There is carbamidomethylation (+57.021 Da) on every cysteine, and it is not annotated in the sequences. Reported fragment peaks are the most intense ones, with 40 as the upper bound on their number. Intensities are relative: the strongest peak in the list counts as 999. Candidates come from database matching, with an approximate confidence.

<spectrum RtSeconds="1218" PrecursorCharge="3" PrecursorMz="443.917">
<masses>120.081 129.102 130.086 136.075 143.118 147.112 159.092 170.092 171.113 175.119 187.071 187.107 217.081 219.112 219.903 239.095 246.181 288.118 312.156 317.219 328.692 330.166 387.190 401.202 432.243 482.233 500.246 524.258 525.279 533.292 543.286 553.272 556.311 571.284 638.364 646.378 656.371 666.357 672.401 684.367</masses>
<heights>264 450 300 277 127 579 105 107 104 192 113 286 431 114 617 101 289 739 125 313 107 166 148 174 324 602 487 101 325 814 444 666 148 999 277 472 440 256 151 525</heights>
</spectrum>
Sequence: EVRDAILTDAVK (high, 99%)
Modifications: none; Formula: C57H100N16O20; Monoisotopic mass: 1328.7300 Da; Explained intensity: 75%; Bond coverage: 8 of 11; Measured neutral mass: 1328.729 Da; Order taken from the database: E1-D4
Matched peaks:
- y1-H2O, 129.102
- y1-NH3, 130.086
- int(AV-CO), 143.118
- y1, 147.112
- int(AV), 171.113
- int(DA), 187.071
- int(TD), 217.081
- y2, 246.181
- int(TDA), 288.118
- int(LTD-H2O), 312.156
- y3, 317.219
- int(LTD), 330.166
- int(LTDA), 401.202
- y4, 432.243
- b4-H2O, 482.233
- b4, 500.246
- y5, 533.292
- a5, 543.286
- b5-H2O, 553.272
- b5, 571.284
- y6, 646.378
- a6, 656.371
- b6-H2O, 666.357
- b6, 684.367

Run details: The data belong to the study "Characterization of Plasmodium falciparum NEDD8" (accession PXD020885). Sampled organism(s): Saccharomyces cerevisiae. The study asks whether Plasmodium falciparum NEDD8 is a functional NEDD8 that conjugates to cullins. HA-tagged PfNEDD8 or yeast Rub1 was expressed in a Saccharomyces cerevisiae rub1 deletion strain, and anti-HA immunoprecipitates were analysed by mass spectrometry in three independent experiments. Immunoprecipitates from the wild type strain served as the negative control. Recorded for this sample: strain: BY4741; material: anti-HA immunoprecipitate of cell lysate; genotype: rub1 deletion expressing HA-tagged yeast Rub1; treatment: anti-HA immunoprecipitation; medium: YPD; extract: in-gel tryptic digest. The protein sample was treated with trypsin for digestion. Instrument and fragmentation method: Q Exactive HF, HCD.